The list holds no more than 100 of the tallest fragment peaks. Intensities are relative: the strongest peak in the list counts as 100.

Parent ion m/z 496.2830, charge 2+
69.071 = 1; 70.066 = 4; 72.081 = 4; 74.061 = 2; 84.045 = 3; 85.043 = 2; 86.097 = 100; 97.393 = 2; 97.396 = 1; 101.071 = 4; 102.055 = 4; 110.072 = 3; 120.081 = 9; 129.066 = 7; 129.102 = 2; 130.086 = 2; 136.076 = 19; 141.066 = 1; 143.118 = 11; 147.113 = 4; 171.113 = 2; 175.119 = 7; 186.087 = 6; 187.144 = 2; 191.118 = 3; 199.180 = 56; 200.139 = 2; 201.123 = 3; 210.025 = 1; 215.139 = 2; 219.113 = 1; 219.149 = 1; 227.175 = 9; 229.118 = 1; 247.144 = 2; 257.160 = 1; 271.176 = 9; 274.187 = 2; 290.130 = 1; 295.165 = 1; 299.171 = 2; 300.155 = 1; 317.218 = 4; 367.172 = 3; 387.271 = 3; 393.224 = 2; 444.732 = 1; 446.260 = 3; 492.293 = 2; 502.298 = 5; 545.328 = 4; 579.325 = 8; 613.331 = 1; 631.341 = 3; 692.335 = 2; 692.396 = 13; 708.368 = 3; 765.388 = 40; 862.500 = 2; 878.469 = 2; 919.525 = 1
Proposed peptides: {"LIGESVFAR": "near certain, 99%"}
Calculated monoisotopic mass: 990.5498 Da; Error: +1.6 ppm; Bond coverage: 7 of 8; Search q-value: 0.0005; Protein's organism: Porites lobata; Residues whose order the peaks leave open: F7-A8
Fragment assignments: {"72.08": "V immonium", "84.05": "E-H2O immonium", "86.10": "L/I immonium", "102.06": "E immonium", "120.08": "F immonium", "143.12": "int IG-CO", "171.11": "int IG", "175.12": "y1", "191.12": "int FA-CO", "199.18": "a2", "219.11": "int FA", "219.15": "int VF-CO", "227.18": "b2", "247.14": "int VF", "300.16": "int IGE", "393.22": "y3", "492.29": "y4", "579.33": "y5", "708.37": "y6", "765.39": "y7", "878.47": "y8"}

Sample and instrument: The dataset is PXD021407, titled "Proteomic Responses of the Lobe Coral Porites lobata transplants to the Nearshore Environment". The biological material was derived from Porites lobata. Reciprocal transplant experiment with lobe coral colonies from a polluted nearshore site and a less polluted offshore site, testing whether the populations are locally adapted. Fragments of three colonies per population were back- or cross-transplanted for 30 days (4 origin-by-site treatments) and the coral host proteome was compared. Sample details: material: coral fragment; extract: host S9 post-mitochondrial protein fraction, tryptic digest. Digestion: trypsin. Mass spectrometer Q Exactive, fragmentation HCD.